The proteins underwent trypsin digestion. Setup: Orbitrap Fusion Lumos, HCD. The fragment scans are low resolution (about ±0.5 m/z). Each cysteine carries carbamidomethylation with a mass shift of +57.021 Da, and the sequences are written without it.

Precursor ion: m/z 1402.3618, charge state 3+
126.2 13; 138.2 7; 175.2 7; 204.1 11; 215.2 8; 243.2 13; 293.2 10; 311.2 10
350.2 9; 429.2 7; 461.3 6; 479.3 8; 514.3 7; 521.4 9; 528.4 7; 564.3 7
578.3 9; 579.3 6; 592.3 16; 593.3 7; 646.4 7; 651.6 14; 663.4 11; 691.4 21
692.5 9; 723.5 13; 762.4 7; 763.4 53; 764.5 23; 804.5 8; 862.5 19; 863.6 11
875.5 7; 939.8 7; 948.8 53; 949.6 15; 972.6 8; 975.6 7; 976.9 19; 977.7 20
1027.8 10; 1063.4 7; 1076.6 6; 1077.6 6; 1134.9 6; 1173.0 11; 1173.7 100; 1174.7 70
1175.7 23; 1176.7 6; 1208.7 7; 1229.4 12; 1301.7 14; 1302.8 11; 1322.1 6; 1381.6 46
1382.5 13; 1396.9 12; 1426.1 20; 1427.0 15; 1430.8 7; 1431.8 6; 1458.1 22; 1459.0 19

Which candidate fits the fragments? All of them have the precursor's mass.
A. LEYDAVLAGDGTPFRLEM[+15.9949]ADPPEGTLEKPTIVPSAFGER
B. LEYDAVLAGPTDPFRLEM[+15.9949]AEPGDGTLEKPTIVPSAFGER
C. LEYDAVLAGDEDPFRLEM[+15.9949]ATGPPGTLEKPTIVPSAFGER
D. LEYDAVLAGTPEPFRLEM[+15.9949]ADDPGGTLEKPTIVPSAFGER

C

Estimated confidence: 99%
Fragment matches:
175.2	y1
215.2	a2
243.2	b2
521.4	b4
564.3	a5
592.3	b5
593.3	b5 M+1
651.6	y12²⁺
663.4	a6
691.4	b6
692.5	b6 M+1
763.4	y7
764.5	y7 M+1
804.5	b7
862.5	y8
863.6	y8 M+1
875.5	b8
948.8	y18²⁺
972.6	y27³⁺
975.6	y9
976.9	y19²⁺
1027.8	y20²⁺
1063.4	y21²⁺
1134.9	y32³⁺
1173.7	y11
1174.7	y11 M+1
1229.4	y35³⁺
1301.7	y12
1302.8	y12 M+1
1322.1	y37³⁺
1430.8	y13
1431.8	y13 M+1
1458.1	y27²⁺